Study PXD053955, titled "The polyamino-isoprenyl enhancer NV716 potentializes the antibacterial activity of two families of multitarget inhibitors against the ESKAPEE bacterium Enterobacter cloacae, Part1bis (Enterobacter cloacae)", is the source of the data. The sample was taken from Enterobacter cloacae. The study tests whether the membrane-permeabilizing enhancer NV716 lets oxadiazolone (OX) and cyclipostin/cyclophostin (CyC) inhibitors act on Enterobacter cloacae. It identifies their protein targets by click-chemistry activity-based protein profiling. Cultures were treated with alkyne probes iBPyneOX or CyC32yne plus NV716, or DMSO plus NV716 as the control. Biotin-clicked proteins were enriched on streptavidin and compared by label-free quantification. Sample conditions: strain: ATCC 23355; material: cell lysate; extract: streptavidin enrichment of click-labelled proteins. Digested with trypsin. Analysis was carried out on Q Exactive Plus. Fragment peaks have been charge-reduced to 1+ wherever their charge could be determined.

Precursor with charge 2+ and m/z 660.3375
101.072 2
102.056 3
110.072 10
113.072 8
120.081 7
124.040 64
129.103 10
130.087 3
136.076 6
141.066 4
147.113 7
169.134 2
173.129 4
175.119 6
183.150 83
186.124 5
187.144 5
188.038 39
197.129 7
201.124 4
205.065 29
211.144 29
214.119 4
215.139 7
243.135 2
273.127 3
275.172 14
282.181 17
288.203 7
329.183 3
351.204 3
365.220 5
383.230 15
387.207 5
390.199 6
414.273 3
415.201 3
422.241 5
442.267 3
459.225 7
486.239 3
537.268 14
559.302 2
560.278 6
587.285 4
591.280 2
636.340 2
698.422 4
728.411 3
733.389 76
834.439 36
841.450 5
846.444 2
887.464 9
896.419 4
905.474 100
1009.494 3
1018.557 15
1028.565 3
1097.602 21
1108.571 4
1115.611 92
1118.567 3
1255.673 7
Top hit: GM[+15.9949]PIATPVFDGAK
Conf.: 99%
Lower-ranked matches: none found
Molecular formula: C59H94N14O18S | Calculated monoisotopic mass: 1318.6591 Da | Error: +1.0 ppm | Intensity explained: 73% | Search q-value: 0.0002 | Precursor neutral mass: 1318.660 Da | Residues whose order the peaks leave open: G1-M2, G11-A12
Fragment ions:
120.081: imm F
129.103: y1-H2O
130.087: y1-NH3
141.066: b2-CH4SO
147.113: y1
169.134: int PV-CO
183.150: int PI-CO
197.129: int PV
201.124: y2-NH3
205.065: b2
211.144: int PI
275.172: y3
282.181: int PIA
351.204: b4-CH4SO
383.230: int PIAT
387.207: a4
390.199: y4
415.201: b4
422.241: b5-CH4SO
459.225: int PVFD
486.239: b5
537.268: y5
587.285: b6
636.340: y6
733.389: y7
834.439: y8
887.464: y9-H2O
905.474: y9
1018.557: y10
1097.602: y11-H2O
1115.611: y11